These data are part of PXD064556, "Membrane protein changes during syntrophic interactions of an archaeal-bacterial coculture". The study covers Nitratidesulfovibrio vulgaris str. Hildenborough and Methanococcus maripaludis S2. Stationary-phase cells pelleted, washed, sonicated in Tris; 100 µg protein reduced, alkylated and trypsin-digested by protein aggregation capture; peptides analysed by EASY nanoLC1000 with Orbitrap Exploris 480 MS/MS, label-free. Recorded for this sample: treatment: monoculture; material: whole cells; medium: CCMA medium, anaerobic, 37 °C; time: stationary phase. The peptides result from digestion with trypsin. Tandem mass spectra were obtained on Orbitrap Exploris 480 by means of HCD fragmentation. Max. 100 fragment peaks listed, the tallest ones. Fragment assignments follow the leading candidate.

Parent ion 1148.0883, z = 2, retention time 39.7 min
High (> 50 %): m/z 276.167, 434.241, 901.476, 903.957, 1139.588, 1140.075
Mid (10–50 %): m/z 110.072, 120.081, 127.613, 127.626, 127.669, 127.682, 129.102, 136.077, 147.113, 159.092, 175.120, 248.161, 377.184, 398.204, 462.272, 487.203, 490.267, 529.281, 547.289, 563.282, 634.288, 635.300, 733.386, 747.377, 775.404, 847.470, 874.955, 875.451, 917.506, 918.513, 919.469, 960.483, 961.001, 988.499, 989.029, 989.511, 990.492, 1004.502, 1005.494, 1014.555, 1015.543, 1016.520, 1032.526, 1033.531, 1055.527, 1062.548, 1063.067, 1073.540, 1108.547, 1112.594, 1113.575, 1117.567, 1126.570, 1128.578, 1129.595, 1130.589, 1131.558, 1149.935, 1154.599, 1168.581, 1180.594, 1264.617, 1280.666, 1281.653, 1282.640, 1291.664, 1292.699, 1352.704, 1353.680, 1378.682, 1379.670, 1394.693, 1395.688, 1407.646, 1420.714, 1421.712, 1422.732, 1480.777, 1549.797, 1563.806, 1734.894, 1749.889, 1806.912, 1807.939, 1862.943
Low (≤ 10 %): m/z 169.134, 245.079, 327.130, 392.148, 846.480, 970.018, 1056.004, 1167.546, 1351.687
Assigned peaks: {"y1": 175.120, "y2": 276.167, "y4": 490.267, "y5": 547.289, "y9": 901.476, "y10": 1014.555, "y12": 1291.664, "y13": 1420.714, "b4": 487.203, "b7": 875.451, "b8": 1004.502, "b9": 1167.546, "b11": 1394.693, "b15^2": 874.955, "y5-18": 529.281, "y17-18^2": 960.483, "y17-17^2": 961.001, "precursor-17^2": 1139.588, "internal DEF": 392.148, "imm F": 120.081, "imm Y": 136.077, "y13+i": 1421.712}
Top candidate: ELDEFLKEYNIPGISGVDTR (90%)
Mods: none | Elemental formula: C102H159N25O35 | Monoisotopic mass: 2294.1430 Da | Bond coverage: 10 of 19 | From protein: Carbamoyl phosphate synthase small chain (carA, Q6LWW5) | Organism: Methanococcus maripaludis | Measured neutral mass: 2294.162 Da
Likely also present: ATFGIGPGDKATFDALGIEWTK (2+), giving y1 147.113, y2 248.161, b4 377.184, y3 434.241, y4 563.282, y6 733.386, y7 846.480, y12 1351.687